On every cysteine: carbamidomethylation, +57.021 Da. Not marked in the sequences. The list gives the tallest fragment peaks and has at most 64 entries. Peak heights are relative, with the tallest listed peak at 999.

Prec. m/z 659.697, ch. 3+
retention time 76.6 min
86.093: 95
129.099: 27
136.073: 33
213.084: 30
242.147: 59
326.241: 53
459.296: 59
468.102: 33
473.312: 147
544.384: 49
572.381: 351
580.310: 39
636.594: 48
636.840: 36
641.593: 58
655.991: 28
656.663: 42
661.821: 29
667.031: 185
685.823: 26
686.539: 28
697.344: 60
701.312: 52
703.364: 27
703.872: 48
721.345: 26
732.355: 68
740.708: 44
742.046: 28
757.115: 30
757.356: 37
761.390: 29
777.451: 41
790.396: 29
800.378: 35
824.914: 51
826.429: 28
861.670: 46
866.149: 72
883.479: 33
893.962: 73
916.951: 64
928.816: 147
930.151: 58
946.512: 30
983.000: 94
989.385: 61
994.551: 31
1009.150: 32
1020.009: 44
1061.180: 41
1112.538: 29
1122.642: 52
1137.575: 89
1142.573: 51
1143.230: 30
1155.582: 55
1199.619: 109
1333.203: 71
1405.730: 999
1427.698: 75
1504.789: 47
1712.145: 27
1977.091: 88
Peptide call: VILFVPDVSETPYILGSK (tentative, 60%)
Precursor neutral mass: 1976.069 Da
Labelled peaks: 326.241: b3 | 473.312: b4 | 544.384: a5 | 572.381: b5 | 703.364: y13++ | 777.451: y7 | 826.429: y15++ | 1405.730: y13 | 1504.789: y14 | 1977.091: precursor

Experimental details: The sample was taken from Cuniculiplasma divulgatum. Experimental condition: strain: S5 (JCM 30642T); material: cells; medium: modified DSMZ medium 88. Peptides were produced with trypsin as the protease.